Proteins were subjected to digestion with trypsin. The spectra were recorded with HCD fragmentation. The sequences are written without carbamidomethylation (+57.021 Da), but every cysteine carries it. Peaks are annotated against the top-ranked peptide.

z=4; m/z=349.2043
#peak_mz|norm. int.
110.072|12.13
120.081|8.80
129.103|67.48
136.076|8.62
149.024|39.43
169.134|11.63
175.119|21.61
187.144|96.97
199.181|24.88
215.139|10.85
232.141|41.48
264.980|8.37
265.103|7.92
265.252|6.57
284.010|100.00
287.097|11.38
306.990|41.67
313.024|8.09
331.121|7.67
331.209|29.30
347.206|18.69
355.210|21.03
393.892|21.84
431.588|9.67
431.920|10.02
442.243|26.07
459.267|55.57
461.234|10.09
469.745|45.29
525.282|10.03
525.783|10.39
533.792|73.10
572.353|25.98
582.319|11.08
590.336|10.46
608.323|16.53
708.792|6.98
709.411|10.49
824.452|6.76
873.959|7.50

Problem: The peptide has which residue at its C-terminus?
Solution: Arginine (R)

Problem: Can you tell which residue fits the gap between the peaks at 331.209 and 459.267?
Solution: The gap comes to 128.058. The residue that fits is glutamine (Q), residue mass 128.059.

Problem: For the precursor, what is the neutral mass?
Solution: 1392.788 Da, calculated as (m/z − 1.00728) × 4.

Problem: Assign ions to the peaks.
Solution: 175.12 y(1) +R, 232.14 y(2) +G, 331.21 y(3) +V, 459.27 y(4) +Q, 572.35 y(5) +I, 709.41 y(6) +H, 355.21 y(6) 2+, 469.75 y(8) 2+ +ND, 533.79 y(9) 2+ +K, 590.34 y(10) 2+ +L, 393.89 y(10) 3+, 431.59 y(11) 3+ +L, 215.14 b(2) +TL, 442.24 y(4)-NH3, 461.23 y(8)-NH3 2+, 525.28 y(9)-NH3 2+, 187.14 a(2), 110.07 imm. H, 431.92 y(11) 3+ isotope, 525.78 y(9)-NH3 2+ isotope

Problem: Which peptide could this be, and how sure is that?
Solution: TLLKNDHIQVGR (very high, 99%)

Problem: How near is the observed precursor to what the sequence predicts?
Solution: Theoretical m/z = 349.2032, thus error = +3.1 ppm.

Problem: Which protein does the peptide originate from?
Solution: DnaJ homolog subfamily C member 10 (DNAJC10, Q8IXB1), residues 389 to 400.

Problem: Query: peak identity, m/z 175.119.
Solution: m/z 175.119, ion y(1), the last residue (R), charge 1+.

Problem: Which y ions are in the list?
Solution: y1, y2, y3, y4, y5, y6, y8, y9, y10 and y11.